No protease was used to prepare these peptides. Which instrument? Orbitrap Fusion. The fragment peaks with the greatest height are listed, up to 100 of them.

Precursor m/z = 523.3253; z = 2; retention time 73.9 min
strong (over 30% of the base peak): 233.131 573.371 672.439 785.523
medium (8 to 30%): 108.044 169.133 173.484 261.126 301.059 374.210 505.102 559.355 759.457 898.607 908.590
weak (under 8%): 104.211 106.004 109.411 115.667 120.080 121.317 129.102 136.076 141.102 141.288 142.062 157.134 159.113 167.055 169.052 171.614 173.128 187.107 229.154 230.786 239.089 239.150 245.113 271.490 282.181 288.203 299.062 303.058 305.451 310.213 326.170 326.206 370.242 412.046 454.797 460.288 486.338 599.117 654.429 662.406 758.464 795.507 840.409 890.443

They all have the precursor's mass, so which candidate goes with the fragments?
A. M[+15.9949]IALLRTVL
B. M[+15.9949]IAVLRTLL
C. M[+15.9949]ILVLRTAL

Option C: M[+15.9949]ILVLRTAL. Looking at matched b and y ions, we get 3 for A, 3 for B and 7 for C.

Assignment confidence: confident, 99%
What each peak is: 233.131 -> a2, 261.126 -> b2, 310.213 -> b3-CH4SO, 374.210 -> b3, 460.288 -> y4, 573.371 -> y5, 654.429 -> y6-H2O, 672.439 -> y6, 785.523 -> y7, 898.607 -> y8